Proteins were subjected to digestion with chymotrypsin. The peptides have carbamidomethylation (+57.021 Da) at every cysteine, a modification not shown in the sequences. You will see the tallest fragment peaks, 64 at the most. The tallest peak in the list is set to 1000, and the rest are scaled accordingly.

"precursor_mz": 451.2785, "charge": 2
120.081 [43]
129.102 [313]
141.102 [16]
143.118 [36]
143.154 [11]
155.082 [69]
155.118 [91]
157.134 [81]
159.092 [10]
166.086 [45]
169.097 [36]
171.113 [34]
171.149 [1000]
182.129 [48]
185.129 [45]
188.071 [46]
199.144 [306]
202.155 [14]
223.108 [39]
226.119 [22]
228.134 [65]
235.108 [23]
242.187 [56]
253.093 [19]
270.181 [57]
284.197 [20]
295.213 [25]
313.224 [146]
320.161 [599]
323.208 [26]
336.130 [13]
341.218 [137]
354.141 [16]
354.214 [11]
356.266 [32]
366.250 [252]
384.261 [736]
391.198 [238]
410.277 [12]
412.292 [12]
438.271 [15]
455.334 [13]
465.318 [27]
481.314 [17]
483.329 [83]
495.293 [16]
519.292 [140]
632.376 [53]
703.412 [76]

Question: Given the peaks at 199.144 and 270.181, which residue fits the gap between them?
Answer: Observed difference: 71.037. Matching residue: alanine (A). Residue mass: 71.037.

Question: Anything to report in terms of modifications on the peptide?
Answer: Negative.

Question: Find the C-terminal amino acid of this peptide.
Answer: Phenylalanine, F.

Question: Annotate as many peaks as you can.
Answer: 120.081 (F immonium) | 141.102 (AP-28 internal) | 143.118 (VA-28 internal) | 155.082 (PG internal) | 157.134 (AI-28 internal) | 166.086 (y1) | 169.097 (AP internal) | 171.113 (VA internal) | 171.149 (a2) | 185.129 (AI internal) | 199.144 (b2) | 223.108 (y2) | 226.119 (APG internal) | 242.187 (a3) | 270.181 (b3) | 284.197 (VAI internal) | 313.224 (AIK internal) | 320.161 (y3) | 354.214 (KAPG internal) | 384.261 (AIKA internal) | 391.198 (y4) | 410.277 (IKAP internal) | 412.292 (VAIK internal) | 519.292 (y5) | 632.376 (y6) | 703.412 (y7)

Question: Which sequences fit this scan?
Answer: VVAIKAPGF (firm)

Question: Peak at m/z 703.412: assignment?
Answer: Ion y7 is the peak at m/z 703.412: the last 7 residues (AIKAPGF), charge 1+.

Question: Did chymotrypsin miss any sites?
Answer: Zero.

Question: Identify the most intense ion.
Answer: The m/z 171.149 peak is a2, meaning the first 2 residues (VV), charge 1+, minus CO.